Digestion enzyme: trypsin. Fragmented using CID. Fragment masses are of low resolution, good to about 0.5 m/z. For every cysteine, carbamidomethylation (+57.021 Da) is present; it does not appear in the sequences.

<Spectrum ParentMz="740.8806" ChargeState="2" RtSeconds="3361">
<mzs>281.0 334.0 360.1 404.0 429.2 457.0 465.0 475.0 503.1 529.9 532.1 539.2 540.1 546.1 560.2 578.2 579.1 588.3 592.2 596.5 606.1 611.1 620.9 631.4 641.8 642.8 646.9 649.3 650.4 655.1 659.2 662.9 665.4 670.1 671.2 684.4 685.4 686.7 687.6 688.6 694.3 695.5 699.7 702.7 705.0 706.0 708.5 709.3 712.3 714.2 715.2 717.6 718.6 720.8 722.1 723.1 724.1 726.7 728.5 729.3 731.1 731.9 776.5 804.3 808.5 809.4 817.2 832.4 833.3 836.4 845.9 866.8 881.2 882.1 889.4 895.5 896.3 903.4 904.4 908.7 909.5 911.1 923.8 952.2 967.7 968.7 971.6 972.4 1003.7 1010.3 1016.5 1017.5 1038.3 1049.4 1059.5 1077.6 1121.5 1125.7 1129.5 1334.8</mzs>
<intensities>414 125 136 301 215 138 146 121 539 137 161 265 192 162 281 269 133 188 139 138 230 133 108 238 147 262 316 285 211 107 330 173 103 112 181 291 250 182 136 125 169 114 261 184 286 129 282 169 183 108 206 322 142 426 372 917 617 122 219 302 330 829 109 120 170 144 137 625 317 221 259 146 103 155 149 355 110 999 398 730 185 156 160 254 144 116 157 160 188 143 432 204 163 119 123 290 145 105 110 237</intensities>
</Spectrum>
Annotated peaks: {"y4+": 360.1, "y6+": 588.3, "y8+": 832.4, "y9+": 903.4, "y10+": 1016.5, "y11+": 1129.5, "y12++": 646.9, "b5+": 578.2, "b6+": 649.3, "b10+": 1121.5, "b3-H2O+": 334.0, "b5-H2O+": 560.2, "b6-H2O+": 631.4, "precursor-H2O++": 731.9, "b5+ M+1": 579.1, "y8+ M+1": 833.3, "y9+ M+1": 904.4, "y10+ M+1": 1017.5}
Peptide call: TSYLLADEDIGGVK, probability 0.99
PTMs: none
Chemical formula: C65H105N15O24
Calculated monoisotopic mass: 1479.7457 Da
Precursor mass error: +0.6 ppm
Bonds covered: 7 of 13
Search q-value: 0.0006
Measured neutral mass: 1479.747 Da